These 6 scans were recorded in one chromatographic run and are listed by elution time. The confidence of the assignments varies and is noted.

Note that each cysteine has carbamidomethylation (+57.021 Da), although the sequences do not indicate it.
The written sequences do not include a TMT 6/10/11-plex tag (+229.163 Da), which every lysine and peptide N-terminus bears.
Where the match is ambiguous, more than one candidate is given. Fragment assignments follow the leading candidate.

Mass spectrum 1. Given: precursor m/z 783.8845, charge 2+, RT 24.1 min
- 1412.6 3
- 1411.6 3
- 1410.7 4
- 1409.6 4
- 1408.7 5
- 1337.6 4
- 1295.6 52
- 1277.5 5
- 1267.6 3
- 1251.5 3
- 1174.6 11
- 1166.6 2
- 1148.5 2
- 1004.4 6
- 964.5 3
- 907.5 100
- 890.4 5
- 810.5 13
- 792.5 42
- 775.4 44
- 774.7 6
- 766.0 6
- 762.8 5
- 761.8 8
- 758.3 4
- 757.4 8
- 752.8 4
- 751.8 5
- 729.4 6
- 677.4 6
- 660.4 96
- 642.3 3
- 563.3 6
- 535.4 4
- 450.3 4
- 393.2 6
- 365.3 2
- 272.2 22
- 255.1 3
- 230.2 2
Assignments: 272.2 (y2 +PR), 660.4 (y6), 775.4 (y7 +N(+0.98)), 1004.4 (y9 +ND), 1174.6 (y11 +GI), 393.2 (b1 +Y), 450.3 (b2 +G), 563.3 (b3 +I), 677.4 (b4 +N), 792.5 (b5 +D), 907.5 (b6 +N(+0.98)), 964.5 (b7 +G), 1166.6 (b9 +TT), 1295.6 (b10 +E), 255.1 (y2-NH3), 642.3 (y6-H2O), 757.4 (y7-H2O), 1148.5 (b9-H2O), 1277.5 (b10-H2O), 365.3 (a1), 535.4 (a3), 1267.6 (a10)
Possible peptides:
  YGINDN(+0.98)GTTEPR (99%)
Backbone bonds with an ion: 9 of 11

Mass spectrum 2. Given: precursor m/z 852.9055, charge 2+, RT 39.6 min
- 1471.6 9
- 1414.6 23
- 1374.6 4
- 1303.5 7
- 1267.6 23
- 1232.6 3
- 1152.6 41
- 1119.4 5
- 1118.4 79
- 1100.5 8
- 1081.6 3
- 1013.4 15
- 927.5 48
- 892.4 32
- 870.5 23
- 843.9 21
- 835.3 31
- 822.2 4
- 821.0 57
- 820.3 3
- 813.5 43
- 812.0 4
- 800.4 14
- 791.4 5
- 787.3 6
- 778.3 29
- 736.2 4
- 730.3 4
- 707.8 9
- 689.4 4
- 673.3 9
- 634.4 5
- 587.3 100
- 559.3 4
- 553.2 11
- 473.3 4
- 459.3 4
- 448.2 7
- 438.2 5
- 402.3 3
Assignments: 438.2 (y4), 553.2 (y5 +D), 778.3 (y8 +PGA), 835.3 (y9 +G), 892.4 (y10 +G), 1118.4 (y12 +PE), 1303.5 (y14 +GQ), 1374.6 (y15 +A), 402.3 (b2 +TA), 459.3 (b3 +G), 587.3 (b4 +Q), 813.5 (b6 +PE), 870.5 (b7 +G), 927.5 (b8 +G), 1081.6 (b10 +PG), 1152.6 (b11 +A), 1267.6 (b12 +D), 1414.6 (b13 +F), 1471.6 (b14 +G), 1100.5 (y12-H2O), 559.3 (a4), 843.9 (precursor-H2O^2), 1119.4 (y12 M+1)
Possible peptides:
  TAGQPEGGPGADFGQS (99%)
Backbone bonds with an ion: 12 of 15 | Specificity: one end was not made by the enzyme

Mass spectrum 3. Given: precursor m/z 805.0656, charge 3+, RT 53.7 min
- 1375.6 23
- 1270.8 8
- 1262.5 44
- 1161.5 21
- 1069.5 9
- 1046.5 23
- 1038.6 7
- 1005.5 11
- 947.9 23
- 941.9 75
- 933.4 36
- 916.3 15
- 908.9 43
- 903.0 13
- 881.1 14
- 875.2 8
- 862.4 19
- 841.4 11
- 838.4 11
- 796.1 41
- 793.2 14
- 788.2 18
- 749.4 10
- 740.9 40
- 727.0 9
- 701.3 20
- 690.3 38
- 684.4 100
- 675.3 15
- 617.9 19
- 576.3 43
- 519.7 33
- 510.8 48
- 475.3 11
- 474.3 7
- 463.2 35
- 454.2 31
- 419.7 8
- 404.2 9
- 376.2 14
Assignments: 404.2 (y3 +QTR), 690.3 (y6 +GND), 933.4 (y8 +QN(+0.98)), 1046.5 (y9 +L), 1161.5 (y10 +D), 1262.5 (y11 +T), 1375.6 (y12 +I), 474.3 (b2 +ED), 701.3 (b4 +VQ), 838.4 (b5 +H), 419.7 (b5^2), 463.2 (b6^2 +S), 1038.6 (b7 +I), 519.7 (b7^2), 576.3 (b8^2 +I), 684.4 (b10^2 +TD), 740.9 (b11^2 +L), 862.4 (b13^2 +QN(+0.98)), 947.9 (b15^2 +GN), 1005.5 (b16^2 +D), 1069.5 (b17^2 +Q), 916.3 (y8-NH3), 617.9 (b9-H2O^2), 675.3 (b10-H2O^2), 796.1 (b12-H2O^2), 788.2 (y14^2 or y7-NH3)
Possible peptides:
  EDVQHSIITDLQN(+0.98)GNDQTR (98%)
Backbone bonds with an ion: 13 of 18

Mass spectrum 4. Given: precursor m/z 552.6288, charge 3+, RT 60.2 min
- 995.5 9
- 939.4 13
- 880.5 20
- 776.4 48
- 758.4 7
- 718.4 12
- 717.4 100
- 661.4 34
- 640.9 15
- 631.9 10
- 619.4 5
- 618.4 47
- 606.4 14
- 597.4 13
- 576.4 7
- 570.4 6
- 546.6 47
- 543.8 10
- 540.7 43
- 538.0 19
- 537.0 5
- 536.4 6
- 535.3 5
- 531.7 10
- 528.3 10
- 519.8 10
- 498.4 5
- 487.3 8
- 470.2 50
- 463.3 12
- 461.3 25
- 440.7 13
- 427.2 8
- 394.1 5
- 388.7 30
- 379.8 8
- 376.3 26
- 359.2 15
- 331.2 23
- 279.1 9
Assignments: 376.3 (y1 +K), 463.3 (y2 +S), 661.4 (y4 +DT(-18.01)), 331.2 (y4^2), 776.4 (y5 +D), 388.7 (y5^2), 939.4 (y6 +Y), 470.2 (y6^2), 519.8 (y7^2 +V), 487.3 (b3 +ASV), 618.4 (b4 +M), 717.4 (b5 +V), 880.5 (b6 +Y), 440.7 (b6^2), 995.5 (b7 +D), 498.4 (b7^2), 597.4 (b9^2 +DT(-18.01)), 640.9 (b10^2 +S), 528.3 (y3-H2O), 758.4 (y5-H2O), 379.8 (y5-H2O^2), 461.3 (y6-H2O^2), 576.4 (y8-H2O^2), 631.9 (b10-H2O^2), 359.2 (b5^2 or y1-NH3), 546.6 (precursor-H2O^3), 619.4 (b4 M+1), 718.4 (b5 M+1)
Possible peptides:
  ASVMVYDDT(-18.01)SK (65%)
  ASVMVYDDTS(-18.01)K (15%)
  ASVMVYDD(-18.01)TSK (10%)
The fragments leave the site open.

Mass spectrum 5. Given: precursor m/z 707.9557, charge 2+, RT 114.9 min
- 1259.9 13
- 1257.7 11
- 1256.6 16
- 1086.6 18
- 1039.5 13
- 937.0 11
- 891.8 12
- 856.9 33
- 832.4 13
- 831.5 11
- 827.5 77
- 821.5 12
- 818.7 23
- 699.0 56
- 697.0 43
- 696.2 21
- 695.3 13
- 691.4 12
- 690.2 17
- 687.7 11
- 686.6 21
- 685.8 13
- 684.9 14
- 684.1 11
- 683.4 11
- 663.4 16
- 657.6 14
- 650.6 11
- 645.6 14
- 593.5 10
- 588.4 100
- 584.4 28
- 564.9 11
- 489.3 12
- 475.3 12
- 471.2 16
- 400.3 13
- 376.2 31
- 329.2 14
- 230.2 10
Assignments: 376.2 (y1 +K), 475.3 (y2 +V), 588.4 (y3 +L), 831.5 (y5 +QN(+0.98)), 1086.6 (y8 +AAL), 329.2 (b1 +V), 400.3 (b2 +A), 471.2 (b3 +A), 584.4 (b4 +L), 827.5 (b6 +QN(+0.98)), 1039.5 (b8 +LV), 699.0 (precursor-H2O^2)
Possible peptides:
  VAALQN(+0.98)LVK (98%)
Backbone bonds with an ion: 7 of 8

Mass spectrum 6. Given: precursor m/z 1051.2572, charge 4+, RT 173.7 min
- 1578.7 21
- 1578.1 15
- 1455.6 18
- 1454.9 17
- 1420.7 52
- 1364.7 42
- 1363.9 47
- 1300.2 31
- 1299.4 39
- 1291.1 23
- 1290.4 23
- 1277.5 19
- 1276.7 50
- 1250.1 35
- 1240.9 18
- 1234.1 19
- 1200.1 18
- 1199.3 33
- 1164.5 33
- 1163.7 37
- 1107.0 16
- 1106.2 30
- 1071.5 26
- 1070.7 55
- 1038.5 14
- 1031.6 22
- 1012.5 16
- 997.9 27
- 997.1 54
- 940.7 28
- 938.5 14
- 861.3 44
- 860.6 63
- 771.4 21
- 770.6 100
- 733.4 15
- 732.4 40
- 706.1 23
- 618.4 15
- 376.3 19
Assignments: 376.3 (y1 +K), 618.4 (y3 +NQ), 732.4 (y4 +N), 860.6 (y5 +Q), 1163.7 (y8 +DST), 1276.7 (y9 +L), 706.1 (b10^2), 770.6 (b11^2 +E), 940.7 (b14^2 +PQD), 1070.7 (b16^2 +LF), 1106.2 (b17^2 +A), 1199.3 (b19^2 +DA), 1299.4 (b21^2 +TV), 1363.9 (b22^2 +E), 1420.7 (b23^2 +L), 1578.1 (b26^2 +SLD), 1031.6 (y7-NH3), 1240.9 (b20-H2O^2), 1290.4 (b21-H2O^2), 1454.9 (b24-H2O^2), 733.4 (y4 M+1), 1164.5 (y8 M+1)
Possible peptides:
  EN(+0.98)GIHEEQDQEPQDLFADATVELSLDSTQNNQK (80%)
  ENGIHEEQ(+0.98)DQEPQDLFADATVELSLDSTQNNQK (10%)
  ENGIHEEQDQ(+0.98)EPQDLFADATVELSLDSTQNNQK (5%)
The fragments leave the site open.

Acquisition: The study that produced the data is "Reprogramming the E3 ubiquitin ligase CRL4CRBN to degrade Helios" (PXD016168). Sample origin: Homo sapiens. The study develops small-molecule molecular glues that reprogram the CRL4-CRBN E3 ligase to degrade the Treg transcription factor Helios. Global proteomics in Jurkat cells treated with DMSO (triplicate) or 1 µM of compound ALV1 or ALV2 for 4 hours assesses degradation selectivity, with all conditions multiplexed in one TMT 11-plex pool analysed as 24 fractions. Recorded for this sample: run type: fraction series; strain: Jurkat; material: cells; health: T-cell acute lymphoblastic leukemia cell line; time: 4 hours; tmt channels: vehicle (DMSO) x3, ALV1 1 µM, ALV2 1 µM; fraction: 4. Proteins were subjected to digestion with trypsin. Run on Orbitrap Fusion Lumos, fragmented with CID. Low-resolution MS/MS; allow 0.5 m/z on fragment masses.